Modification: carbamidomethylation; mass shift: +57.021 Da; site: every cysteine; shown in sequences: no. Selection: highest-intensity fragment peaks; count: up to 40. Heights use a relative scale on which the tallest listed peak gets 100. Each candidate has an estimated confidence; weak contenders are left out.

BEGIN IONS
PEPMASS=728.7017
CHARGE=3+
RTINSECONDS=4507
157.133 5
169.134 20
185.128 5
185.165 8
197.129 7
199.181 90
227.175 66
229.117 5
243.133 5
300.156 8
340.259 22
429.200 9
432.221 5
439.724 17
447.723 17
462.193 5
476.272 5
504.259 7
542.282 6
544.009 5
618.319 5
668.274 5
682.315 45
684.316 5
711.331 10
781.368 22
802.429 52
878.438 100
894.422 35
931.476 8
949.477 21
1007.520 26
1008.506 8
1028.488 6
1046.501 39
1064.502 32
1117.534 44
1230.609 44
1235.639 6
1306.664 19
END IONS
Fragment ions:
- y(4), 432.22
- y(6), 682.32
- y(8), 878.44
- y(8)²⁺, 439.72
- y(9), 949.48
- y(10), 1064.50
- b(2), 227.18
- b(8), 894.42
- b(8)²⁺, 447.72
- b(9), 1007.52
- b(9)²⁺, 504.26
- b(11), 1235.64
- b(11)²⁺, 618.32
- b(12), 1306.66
- y(9)-H2O, 931.48
- y(10)-H2O, 1046.50
- a(2), 199.18
- internal PV-CO, 169.13
- internal PV, 197.13
- internal LD, 229.12
- internal EL, 243.13
- internal LDA, 300.16
Assignment: LIGHSEQELLDAPVSYEAGR 0.90
Chemical formula: C95H150N26O33
Error: -1.2 ppm
Intensity explained: 69%
Bonds covered: 8 of 19
Protein: Serine protease Do-like HtrB (htrB, Q9R9I1)
Stretches of unproven order: G3-E8, P13-V14, S15-Y16, E17-R20

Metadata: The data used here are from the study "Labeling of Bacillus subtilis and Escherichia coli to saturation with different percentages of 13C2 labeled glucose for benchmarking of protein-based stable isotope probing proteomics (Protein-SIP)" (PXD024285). The study's record names Escherichia coli and Bacillus subtilis subsp. subtilis 6051-HGW. Conditions of this sample: strain: ATCC 6051; material: cells; medium: Bacillus minimal medium with glucose; treatment: glucose-2-13C labeling; dose: 0% 13C2 glucose (natural abundance). Digested with trypsin. Spectra from Q Exactive Plus, fragmentation method HCD.